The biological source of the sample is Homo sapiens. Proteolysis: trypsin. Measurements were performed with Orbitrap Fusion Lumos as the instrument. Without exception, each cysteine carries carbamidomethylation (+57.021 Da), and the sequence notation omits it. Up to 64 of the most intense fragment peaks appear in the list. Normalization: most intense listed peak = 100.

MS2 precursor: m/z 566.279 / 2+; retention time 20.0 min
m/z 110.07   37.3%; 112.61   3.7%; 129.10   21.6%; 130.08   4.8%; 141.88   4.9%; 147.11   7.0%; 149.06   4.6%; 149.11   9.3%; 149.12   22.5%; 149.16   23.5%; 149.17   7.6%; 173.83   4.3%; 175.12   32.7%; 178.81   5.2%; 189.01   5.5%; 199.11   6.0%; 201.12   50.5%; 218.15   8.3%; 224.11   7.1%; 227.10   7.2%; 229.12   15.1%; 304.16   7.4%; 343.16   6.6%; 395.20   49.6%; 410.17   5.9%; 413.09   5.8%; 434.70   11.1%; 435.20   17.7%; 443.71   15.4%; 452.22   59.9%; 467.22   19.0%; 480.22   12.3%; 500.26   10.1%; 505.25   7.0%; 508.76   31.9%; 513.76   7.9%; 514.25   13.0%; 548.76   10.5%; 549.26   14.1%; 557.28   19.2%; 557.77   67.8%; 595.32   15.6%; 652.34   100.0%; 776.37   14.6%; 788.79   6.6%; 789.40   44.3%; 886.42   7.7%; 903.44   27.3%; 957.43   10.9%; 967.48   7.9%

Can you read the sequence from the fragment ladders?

The precursor's neutral mass is 1130.543 Da, given m/z 566.279 and charge 2+.

y ladder (C-terminus first), start = water + proton (19.018):
y1 175.12: +156.10 = R
y2 304.16: +129.04 = E
y3 467.22: +163.06 = Y
y4 595.32: +128.10 = K
y5 652.34: +57.02 = G
y6 789.40: +137.06 = H
y7 903.44: +114.04 = N
Remaining mass between the last y ion and MH+: 228.11 = a gap that fits D + L/I, or E + V, or M + P (order open)

Here is the b series, read from the N-terminus and starting from a proton (1.007):
b2 229.12: +228.11 = a gap that fits D + L/I, or E + V, or M + P (order open)
b3 343.16: +114.04 = N
b4 480.22: +137.06 = H
b(n) 957.43: +477.21 = a gap of unknown composition
Taking water and the last b ion from MH+ leaves 156.11 = R

The steps fix [228.11 Da]NHGKYER, where a mass stands for residues that they leave open.

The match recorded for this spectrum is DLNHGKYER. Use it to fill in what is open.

- DL: calculated 228.111, observed 228.11
Whole peptide: calculated 1130.547 Da, measured 1130.543.

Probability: 0.99
Interpreted peaks: immonium H (110.07) | y1 (175.12) | a2 (201.12) | b2 (229.12) | y2 (304.16) | b3 (343.16) | y6^2 (395.20) | y7-NH3^2 (443.71) | y7^2 (452.22) | y3 (467.22) | b4 (480.22) | y8-NH3^2 (500.26) | y8^2 (508.76) | parent-NH3^2 (557.77) | y4 (595.32) | y5 (652.34) | y6 (789.40) | y7-NH3 (886.42) | y7 (903.44) | b8 (957.43)